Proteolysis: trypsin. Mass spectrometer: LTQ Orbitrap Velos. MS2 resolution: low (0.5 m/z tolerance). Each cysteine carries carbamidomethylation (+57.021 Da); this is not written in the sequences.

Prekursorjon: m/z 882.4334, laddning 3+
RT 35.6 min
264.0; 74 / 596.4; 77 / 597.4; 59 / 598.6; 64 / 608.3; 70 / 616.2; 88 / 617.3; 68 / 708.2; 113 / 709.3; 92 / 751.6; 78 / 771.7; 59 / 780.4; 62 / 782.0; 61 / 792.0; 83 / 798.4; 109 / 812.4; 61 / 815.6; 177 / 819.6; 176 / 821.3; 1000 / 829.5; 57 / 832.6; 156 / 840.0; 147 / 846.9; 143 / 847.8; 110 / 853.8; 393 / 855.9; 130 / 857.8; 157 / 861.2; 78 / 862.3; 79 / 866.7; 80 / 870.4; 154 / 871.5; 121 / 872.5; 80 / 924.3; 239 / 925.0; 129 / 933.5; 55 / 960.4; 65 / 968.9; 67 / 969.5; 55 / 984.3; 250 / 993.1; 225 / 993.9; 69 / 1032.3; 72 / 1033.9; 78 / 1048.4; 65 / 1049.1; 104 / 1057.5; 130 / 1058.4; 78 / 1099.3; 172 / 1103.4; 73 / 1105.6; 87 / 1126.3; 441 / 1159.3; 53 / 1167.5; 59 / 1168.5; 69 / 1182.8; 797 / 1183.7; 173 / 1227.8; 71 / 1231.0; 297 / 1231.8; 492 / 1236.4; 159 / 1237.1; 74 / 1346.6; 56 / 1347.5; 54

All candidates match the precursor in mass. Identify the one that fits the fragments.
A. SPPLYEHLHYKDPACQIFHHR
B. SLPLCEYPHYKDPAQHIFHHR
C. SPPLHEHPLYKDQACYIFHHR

Candidate C. Count the b and y ions that match: 9 for A, 8 for B and 22 for C.

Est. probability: 99%
Annotated peaks: 596.4 (y4); 1032.3 (y7); 1103.4 (y8); 616.2 (y9^2); 1346.6 (y10); 819.6 (y12^2); 924.3 (y14^2); 993.1 (y15^2); 1057.5 (y16^2); 1126.3 (y17^2); 1182.8 (y18^2); 1231.0 (y19^2); 821.3 (y19^3); 853.8 (y20^3); 798.4 (b7); 708.2 (b12^2); 968.9 (b16^2); 1099.3 (b18^2); 1167.5 (b19^2); 1236.4 (b20^2); 780.4 (b7-H2O); 1347.5 (y10+i)